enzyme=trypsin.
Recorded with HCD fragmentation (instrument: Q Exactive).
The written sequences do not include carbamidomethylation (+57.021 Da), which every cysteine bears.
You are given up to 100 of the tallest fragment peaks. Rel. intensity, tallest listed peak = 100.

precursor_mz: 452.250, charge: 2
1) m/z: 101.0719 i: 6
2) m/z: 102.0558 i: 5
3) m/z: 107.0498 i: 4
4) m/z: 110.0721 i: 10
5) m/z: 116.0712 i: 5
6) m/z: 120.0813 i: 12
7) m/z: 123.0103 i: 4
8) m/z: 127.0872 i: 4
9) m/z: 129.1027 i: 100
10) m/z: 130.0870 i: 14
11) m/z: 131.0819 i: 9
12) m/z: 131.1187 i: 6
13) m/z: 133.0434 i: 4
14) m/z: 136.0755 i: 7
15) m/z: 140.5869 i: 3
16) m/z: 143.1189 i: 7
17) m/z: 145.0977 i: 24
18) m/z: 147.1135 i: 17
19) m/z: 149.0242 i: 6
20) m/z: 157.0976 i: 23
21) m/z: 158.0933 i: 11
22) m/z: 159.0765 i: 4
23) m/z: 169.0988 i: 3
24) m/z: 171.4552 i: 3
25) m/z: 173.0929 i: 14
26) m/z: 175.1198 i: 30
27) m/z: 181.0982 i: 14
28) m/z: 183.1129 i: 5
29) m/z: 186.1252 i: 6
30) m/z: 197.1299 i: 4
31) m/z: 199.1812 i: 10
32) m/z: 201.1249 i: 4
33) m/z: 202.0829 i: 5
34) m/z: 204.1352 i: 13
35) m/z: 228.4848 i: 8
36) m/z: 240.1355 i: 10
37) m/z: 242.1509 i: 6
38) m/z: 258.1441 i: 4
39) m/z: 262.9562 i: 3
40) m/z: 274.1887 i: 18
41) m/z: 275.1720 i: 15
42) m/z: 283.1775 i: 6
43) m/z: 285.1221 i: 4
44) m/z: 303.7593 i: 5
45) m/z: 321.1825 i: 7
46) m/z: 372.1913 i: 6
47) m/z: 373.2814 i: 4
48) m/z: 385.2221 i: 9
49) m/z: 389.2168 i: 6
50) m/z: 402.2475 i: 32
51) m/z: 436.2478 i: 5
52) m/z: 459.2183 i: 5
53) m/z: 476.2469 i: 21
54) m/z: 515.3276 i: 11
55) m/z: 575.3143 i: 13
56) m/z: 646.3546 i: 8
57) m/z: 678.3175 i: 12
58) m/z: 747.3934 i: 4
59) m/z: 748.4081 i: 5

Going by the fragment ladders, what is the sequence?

Precursor m/z 452.250, charge 2+, neutral mass 902.485 Da.

y series (read from the C-terminus; start 19.018, water plus a proton):
y1 147.1135: +128.0957 = K
y2 204.1352: +57.0217 = G
y3 275.1720: +71.0368 = A
y4 389.2168: +114.0448 = N
y5 476.2469: +87.0301 = S
y6 575.3143: +99.0674 = V
y7 646.3546: +71.0403 = A
y8 747.3934: +101.0388 = T
Mass difference, last y ion to MH+: 156.10 = a gap (could be R, or G + V, in either order)

Beginning at a proton (1.007), read the b ions from the N-terminus:
b 157.0976: +156.0903 = a gap (could be R, or G + V, in either order)
b 258.1441: +101.0465 = T

The steps fix <156.0903>TAVSNAGK, where a mass stands for residues that they leave open.

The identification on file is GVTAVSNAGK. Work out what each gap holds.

Gap 156.0903 -> GV (156.090)
Calculated mass 902.482 Da; observed 902.485 Da.

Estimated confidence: confident, 99%
Peak labels:
  129.1027 a2
  130.0870 y1-NH3
  145.0977 internal TA-CO
  147.1135 y1
  157.0976 b2
  173.0929 internal TA
  183.1129 internal VT-H2O
  186.1252 y2-H2O
  201.1249 internal VT
  202.0829 internal SN
  204.1352 y2
  240.1355 b3-H2O
  258.1441 b3
  275.1720 y3
  372.1913 y4-NH3
  389.2168 y4
  459.2183 y5-NH3
  476.2469 y5
  575.3143 y6
  646.3546 y7
  747.3934 y8